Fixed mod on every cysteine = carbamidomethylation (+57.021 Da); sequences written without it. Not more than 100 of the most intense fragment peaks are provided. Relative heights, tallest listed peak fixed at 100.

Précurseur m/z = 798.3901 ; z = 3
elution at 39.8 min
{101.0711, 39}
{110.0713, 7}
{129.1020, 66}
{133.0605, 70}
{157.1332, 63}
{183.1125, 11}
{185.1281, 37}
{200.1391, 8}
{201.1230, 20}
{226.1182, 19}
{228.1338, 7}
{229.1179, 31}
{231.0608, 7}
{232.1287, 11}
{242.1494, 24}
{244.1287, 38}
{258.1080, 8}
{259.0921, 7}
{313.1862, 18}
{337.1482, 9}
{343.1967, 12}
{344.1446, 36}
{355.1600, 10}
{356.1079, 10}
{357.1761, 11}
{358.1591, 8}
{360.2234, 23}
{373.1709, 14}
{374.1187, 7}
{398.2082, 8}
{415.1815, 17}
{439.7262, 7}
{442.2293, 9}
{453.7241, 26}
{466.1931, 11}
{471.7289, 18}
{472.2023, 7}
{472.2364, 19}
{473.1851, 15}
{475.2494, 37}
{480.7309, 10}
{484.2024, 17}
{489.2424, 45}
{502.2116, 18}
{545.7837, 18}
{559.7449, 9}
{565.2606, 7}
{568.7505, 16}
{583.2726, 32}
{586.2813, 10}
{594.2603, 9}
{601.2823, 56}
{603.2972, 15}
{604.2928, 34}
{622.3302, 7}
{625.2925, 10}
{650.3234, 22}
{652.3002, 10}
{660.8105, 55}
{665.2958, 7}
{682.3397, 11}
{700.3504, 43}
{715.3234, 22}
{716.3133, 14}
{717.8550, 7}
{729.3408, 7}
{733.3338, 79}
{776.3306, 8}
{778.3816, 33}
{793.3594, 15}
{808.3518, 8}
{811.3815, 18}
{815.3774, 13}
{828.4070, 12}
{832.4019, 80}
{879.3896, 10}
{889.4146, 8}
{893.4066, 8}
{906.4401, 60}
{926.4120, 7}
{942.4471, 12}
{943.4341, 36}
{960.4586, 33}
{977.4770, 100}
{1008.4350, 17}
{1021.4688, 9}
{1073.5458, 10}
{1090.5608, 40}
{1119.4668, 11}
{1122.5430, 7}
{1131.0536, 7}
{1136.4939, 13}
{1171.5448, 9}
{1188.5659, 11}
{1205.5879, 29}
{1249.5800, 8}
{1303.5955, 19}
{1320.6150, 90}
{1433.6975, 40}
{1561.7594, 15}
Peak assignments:
133.0605  y1 +N
232.1287  y2 +V
360.2234  y3 +K
475.2494  y4 +D
604.2928  y5 +E
733.3338  y6 +E
832.4019  y7 +V
960.4586  y8 +Q
480.7309  y8^2
1073.5458  y9 +L
1188.5659  y10 +D
1303.5955  y11 +D
652.3002  y11^2
185.1281  b2 +AL
313.1862  b3 +Q
442.2293  b4 +E
650.3234  b6 +AH
778.3816  b7 +Q
906.4401  b8 +Q
453.7241  b8^2
977.4770  b9 +A
489.2424  b9^2
1090.5608  b10 +L
545.7837  b10^2
1205.5879  b11 +D
603.2972  b11^2
1320.6150  b12 +D
660.8105  b12^2
1433.6975  b13 +L
1561.7594  b14 +Q
1131.0536  b20^2
343.1967  y3-NH3
586.2813  y5-H2O
715.3234  y6-H2O
716.3133  y6-NH3
815.3774  y7-NH3
942.4471  y8-H2O
943.4341  y8-NH3
471.7289  y8-H2O^2
1171.5448  y10-NH3
889.4146  b8-NH3
1122.5430  b20-NH3^2
157.1332  a2
622.3302  a6
200.1391  int(QV-CO)
201.1230  int(LD-CO)
228.1338  int(QV)
229.1179  int(LD)
231.0608  int(DD)
242.1494  int(LQ)
244.1287  int(DK)
258.1080  int(QE)
259.0921  int(EE)
344.1446  int(LDD)
355.1600  int(EDK-H2O)
356.1079  int(EED-H2O)
357.1761  int(DLQ)
358.1591  int(VEE)
373.1709  int(EDK)
374.1187  int(EED)
415.1815  int(ALDD)
472.2023  int(DDLQ)
472.2364  int(EDKV)
473.1851  int(VEED)
502.2116  int(EEDK)
101.0711  Q immonium
110.0713  H immonium
Putative IDs:
- ALQEAHQQALDDLQVEEDKVN, 0.99
PTMs: none; Chemical formula: C100H161N29O39; Calculated mass: 2392.1506 Da; Precursor mass error: -0.9 ppm; Intensity explained: 77%; Protein: Myosin-6 (MYH6, P13533); Observed mass: 2392.148 Da; Specificity: one end was not made by the enzyme

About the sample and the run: The origin of the sample is Homo sapiens. Conditions of this sample: material: right atrium biopsy; clinical group: mitral valve regurgitation; fraction: 3. Proteins were proteolysed with trypsin. Acquired on Q Exactive with HCD.